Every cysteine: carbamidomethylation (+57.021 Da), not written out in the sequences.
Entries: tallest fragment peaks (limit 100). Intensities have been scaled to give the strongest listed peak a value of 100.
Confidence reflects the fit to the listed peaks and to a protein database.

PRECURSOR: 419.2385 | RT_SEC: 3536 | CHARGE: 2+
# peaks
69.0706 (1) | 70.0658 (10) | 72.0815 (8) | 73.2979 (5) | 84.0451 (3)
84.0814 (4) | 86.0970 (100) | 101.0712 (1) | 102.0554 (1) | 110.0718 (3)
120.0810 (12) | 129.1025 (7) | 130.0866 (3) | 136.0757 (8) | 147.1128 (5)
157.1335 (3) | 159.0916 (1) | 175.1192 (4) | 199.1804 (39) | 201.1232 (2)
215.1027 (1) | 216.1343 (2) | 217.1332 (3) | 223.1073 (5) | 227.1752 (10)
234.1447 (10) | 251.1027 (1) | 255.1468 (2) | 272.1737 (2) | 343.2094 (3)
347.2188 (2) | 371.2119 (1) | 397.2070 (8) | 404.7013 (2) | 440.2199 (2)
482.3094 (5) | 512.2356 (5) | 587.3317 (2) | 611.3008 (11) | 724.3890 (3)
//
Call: LLVDYSK 0.99
Mods: none
Precursor mass error: -2.3 ppm
Matched intensity: 77%
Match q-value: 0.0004
Protein's organism: Nematostella vectensis
Precursor neutral mass: 836.462 Da
Fragment ions: 72.0815 imm. V, 84.0814 imm. K-NH3, 86.0970 imm. L/I, 129.1025 y1-H2O, 130.0866 y1-NH3, 136.0757 imm. Y, 147.1128 y1, 199.1804 a2, 215.1027 VD internal, 216.1343 y2-H2O, 223.1073 YS-CO internal, 227.1752 b2, 234.1447 y2, 251.1027 YS internal, 397.2070 y3, 512.2356 y4, 611.3008 y5, 724.3890 y6

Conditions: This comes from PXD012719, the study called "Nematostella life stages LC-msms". The sample was taken from Nematostella vectensis. The digest was prepared with trypsin. These are HCD spectra acquired on Q Exactive.